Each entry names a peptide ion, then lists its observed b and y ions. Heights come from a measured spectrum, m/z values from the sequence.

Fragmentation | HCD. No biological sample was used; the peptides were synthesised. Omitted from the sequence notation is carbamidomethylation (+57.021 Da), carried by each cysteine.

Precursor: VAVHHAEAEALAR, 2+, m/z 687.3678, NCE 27
171.113|40 [b2]  175.119|60 [y1]  246.156|30 [y2]  270.181|10 [b3]  407.240|380 [b4]  430.277|100 [y4]  484.251|260 [y9^2]  508.251|20 [b10^2]
544.299|210 [b5]  552.781|999 [y10^2]  559.320|30 [y5]  602.315|330 [y11^2]  615.336|100 [b6]  630.357|110 [y6]  637.834|160 [y12^2]  744.379|60 [b7]
759.400|190 [y7]  815.416|30 [b8]  830.437|619 [y8]  944.458|60 [b9]  967.496|819 [y9]  1015.496|20 [b10]  1104.554|110 [y10]  1128.580|30 [b11]
1199.617|40 [b12]  1203.623|20 [y11]

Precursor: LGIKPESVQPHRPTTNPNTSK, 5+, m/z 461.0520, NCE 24
147.113|103 [y1]  171.113|138 [b2]  234.145|17 [y2]  273.648|448 [y5^2]  335.193|103 [y3]  449.235|103 [y4]  450.569|207 [y12^3]  546.288|293 [y5]
547.974|52 [b15^3]  555.289|52 [y15^3]  585.988|396 [b16^3]  598.303|34 [y16^3]  626.823|103 [y11^2]  630.654|913 [y17^3]  656.353|34 [b18^3]  660.331|52 [y6]
673.352|207 [y18^3]  675.350|999 [y12^2]  725.419|52 [b7]  739.379|69 [y13^2]  821.457|34 [b15^2]  832.429|69 [y15^2]  896.950|34 [y16^2]

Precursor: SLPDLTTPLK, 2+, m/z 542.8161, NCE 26
201.123|70 [b2]  357.250|20 [y3]  442.758|999 [y8^2]  458.297|10 [y4]  559.345|20 [y5]  672.429|40 [y6]  787.456|40 [y7]  884.509|290 [y8]